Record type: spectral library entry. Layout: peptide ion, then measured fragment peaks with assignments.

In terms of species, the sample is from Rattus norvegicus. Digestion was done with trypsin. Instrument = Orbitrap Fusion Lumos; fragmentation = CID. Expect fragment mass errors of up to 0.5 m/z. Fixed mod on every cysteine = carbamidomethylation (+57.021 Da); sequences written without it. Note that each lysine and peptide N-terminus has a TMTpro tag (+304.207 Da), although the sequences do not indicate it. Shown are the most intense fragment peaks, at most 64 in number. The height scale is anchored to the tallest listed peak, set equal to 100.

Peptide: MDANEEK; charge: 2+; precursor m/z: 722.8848
690.83; 100
691.44; 26 <y3-H2O+>
658.93; 20
714.00; 19 <p-H2O++>
894.47; 15 <y5+>
551.25; 13 <b2+>
1288.64; 10
705.27; 10
1284.60; 8
1289.60; 8
451.31; 7 <y1+>
1009.55; 7 <y6+>
1283.58; 7
1285.60; 6
994.49; 6 <b6+>
580.37; 6 <y2+>
865.41; 6 <b5+>
622.33; 5 <b3+>
1287.56; 5
670.29; 5
1290.57; 4
1286.58; 4
554.17; 4
621.26; 4
436.27; 4 <b1+>
1270.59; 3
709.34; 3 <y3+>
692.74; 3
711.15; 3
681.62; 3
895.49; 3 <y5+ isotope>
736.38; 3 <b4+>
682.46; 2
553.51; 2
689.97; 2
701.47; 2
1140.53; 2
552.27; 2 <b2+ isotope>
823.44; 2 <y4+>
1215.56; 2
714.98; 2
687.36; 2
517.28; 2
647.45; 2
659.82; 2
305.28; 2
669.26; 2
1213.59; 2
706.38; 2
1005.75; 2
566.41; 2
707.67; 2
1010.58; 2 <y6+ isotope>
696.36; 2
712.39; 2
655.92; 2
1212.54; 2
1267.61; 2
602.50; 1
830.19; 1
1206.58; 1
505.30; 1
523.32; 1
660.83; 1
ID confidence: firm, 99%

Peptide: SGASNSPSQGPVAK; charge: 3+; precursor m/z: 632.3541
451.31; 100 <y1+>
589.42; 92 <b10++>
614.29; 92
722.79; 69 <b13++>
522.32; 69 <y2+>
544.48; 67 <y8++>
808.43; 64 <b6+>
718.46; 54 <y4+>
687.52; 49 <b12++>
359.82; 48 <y4++>
620.56; 48
775.46; 45 <y5+>
531.49; 43
388.39; 40 <y5++>
723.41; 39
452.31; 35 <y1+ isotope>
623.46; 29
1120.55; 26 <b9+>
714.12; 24
1177.57; 24 <b10+>
678.63; 22
615.37; 22
580.47; 20 <b10-H2O++>
523.38; 18 <y2+ isotope>
721.37; 18 <b5+>
596.29; 17
600.37; 16
626.40; 16 <p-H2O+++>
551.69; 16
869.69; 16
552.34; 13
719.43; 13 <y4+ isotope>
560.84; 13 <b9++>
588.35; 12
809.42; 12 <b6+ isotope>
578.49; 11
532.36; 11
611.23; 10
776.47; 10 <y5+ isotope>
867.65; 10
992.51; 10 <b8+>
607.47; 10 <b4+>
616.34; 10
617.38; 10
527.51; 10
323.22; 9
790.36; 9 <b6-H2O+>
1178.58; 9 <b10+ isotope>
1121.56; 9 <b9+ isotope>
547.04; 9
543.10; 9
520.35; 8 <b3+>
518.23; 8
707.98; 8
1108.65; 8
602.04; 8
868.67; 8
870.64; 8
464.96; 8
597.29; 8
566.34; 8
1102.50; 8 <b9-H2O+>
714.88; 8
1103.54; 8
ID confidence: firm, 99%